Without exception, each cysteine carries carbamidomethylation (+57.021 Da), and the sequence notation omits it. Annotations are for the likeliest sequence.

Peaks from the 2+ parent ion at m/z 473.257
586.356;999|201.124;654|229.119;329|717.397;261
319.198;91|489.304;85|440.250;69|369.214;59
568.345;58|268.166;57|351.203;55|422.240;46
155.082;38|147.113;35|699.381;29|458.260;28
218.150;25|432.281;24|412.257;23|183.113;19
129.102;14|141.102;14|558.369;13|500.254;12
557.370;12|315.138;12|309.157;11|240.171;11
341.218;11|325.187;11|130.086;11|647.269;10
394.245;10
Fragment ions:
586.356: y6
201.124: a2
229.119: b2
717.397: y7
319.198: y3
489.304: y5
440.250: PGLTA internal
369.214: PGLT internal
568.345: y6-H2O
268.166: PGL internal
155.082: PG internal
147.113: y1
699.381: y7-H2O
218.150: y2
432.281: y4
129.102: y1-H2O
130.086: y1-NH3
Peptide matches:
1) DLMPGLTAK 99%
Cleavages seen: 7 of 8
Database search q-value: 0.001

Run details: The study's record names Spodoptera frugiperda and Trichoplusia ni. The sample: strain: High Five; material: cells; extract: tryptic peptides, high pH reversed-phase prefractionated; method: MaxQuant Andromeda peak list, HCD FTMS. The proteins were cleaved with trypsin. The software merged each recognised isotope cluster into one peak at charge 1.